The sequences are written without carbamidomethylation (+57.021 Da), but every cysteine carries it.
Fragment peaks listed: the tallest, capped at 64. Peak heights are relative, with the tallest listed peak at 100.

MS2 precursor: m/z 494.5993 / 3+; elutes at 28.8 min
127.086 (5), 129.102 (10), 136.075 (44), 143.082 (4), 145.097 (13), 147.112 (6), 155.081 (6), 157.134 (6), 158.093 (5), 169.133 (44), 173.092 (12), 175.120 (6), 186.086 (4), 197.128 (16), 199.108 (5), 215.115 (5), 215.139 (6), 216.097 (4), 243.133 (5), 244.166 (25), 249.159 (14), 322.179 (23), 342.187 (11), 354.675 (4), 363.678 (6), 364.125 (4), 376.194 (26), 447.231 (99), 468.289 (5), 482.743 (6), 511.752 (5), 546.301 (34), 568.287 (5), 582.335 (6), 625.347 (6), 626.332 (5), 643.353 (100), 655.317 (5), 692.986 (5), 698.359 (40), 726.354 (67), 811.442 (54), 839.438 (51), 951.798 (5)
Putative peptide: GQRPESALPVAGSGR
Confidence: 0.99
Other possibilities: -
Mods: none
Precursor error: +1.0 ppm
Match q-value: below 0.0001
Protein match: Proteasome subunit beta type-8 (PSMB8, P28062)
Position in protein: 12-26
Observed mass: 1480.776 Da
Marked peaks: 158.093 [a(2)] | 169.133 [internal-PV-CO] | 175.120 [y(1)] | 186.086 [b(2)] | 197.128 [internal-PV] | 215.115 [y(2)-NH3] | 216.097 [internal-AGS] | 322.179 [y(7)²⁺] | 342.187 [b(3)] | 354.675 [b(7)-H2O²⁺] | 363.678 [b(7)²⁺] | 376.194 [y(4)] | 447.231 [y(5)] | 546.301 [y(6)] | 568.287 [b(5)] | 625.347 [y(7)-H2O] | 626.332 [y(7)-NH3] | 643.353 [y(7)] | 655.317 [b(6)] | 698.359 [a(7)] | 726.354 [b(7)] | 811.442 [a(8)] | 839.438 [b(8)]

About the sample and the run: The origin of the sample is Homo sapiens. Conditions of this sample: strain: OSU-CLL; material: cells; treatment: alkyne-tagged analog 19; time: 2 h; extract: click-chemistry biotin azide streptavidin pull-down, tryptic digest. The proteins had been digested by trypsin. Tandem mass spectra were obtained on Orbitrap Fusion Lumos by means of HCD fragmentation.